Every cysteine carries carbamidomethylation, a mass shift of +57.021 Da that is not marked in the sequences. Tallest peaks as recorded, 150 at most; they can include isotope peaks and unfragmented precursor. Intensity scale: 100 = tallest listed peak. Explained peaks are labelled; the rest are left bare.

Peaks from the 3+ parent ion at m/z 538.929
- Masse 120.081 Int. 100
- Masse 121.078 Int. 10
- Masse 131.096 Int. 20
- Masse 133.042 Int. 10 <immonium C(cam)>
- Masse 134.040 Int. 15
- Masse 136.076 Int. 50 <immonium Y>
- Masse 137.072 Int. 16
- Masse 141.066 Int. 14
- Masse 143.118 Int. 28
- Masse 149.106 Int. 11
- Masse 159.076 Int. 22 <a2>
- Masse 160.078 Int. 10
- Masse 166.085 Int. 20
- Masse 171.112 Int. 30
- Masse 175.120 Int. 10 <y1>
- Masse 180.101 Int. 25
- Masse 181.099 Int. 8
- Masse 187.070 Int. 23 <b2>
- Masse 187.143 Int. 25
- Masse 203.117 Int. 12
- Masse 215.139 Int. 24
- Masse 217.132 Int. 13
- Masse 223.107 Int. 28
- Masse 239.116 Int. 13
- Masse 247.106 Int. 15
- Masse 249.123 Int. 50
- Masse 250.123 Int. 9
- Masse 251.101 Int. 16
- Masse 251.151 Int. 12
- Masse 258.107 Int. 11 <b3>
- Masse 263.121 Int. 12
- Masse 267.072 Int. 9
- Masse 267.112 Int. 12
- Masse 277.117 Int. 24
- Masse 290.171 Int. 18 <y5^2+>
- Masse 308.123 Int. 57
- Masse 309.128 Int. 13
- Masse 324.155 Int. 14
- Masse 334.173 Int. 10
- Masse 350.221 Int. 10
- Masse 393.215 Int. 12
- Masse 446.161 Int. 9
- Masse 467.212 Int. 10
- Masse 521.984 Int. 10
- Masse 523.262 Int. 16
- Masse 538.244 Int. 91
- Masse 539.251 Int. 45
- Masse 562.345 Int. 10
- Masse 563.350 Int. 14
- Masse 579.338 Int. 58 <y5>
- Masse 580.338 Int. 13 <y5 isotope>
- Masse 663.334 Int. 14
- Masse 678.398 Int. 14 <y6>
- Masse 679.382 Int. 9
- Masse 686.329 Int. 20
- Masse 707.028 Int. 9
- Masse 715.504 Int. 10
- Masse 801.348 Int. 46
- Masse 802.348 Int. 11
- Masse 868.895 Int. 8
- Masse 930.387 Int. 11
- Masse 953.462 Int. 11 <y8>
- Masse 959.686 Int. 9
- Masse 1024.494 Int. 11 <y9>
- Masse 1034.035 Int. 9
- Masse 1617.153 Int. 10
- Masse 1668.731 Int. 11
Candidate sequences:
1. ADAYVAACDVPGIHR	99%
PTMs: only the fixed ones; Theoretical neutral mass: 1613.7620 Da; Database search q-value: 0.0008; Order not shown by the fragments: A1-D2, Y4-A6, C8-D9, P11-H14

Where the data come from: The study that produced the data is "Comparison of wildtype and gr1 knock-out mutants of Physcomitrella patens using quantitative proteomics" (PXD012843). Organism: Physcomitrium patens. Sample details: material: protonema; treatment: low light; mixed genotypes: wild type background (plastid roGFP2 sensor line) and gr1 knockout. Protease: trypsin. Mass spectrometer: Q Exactive. Fragmentation method: HCD.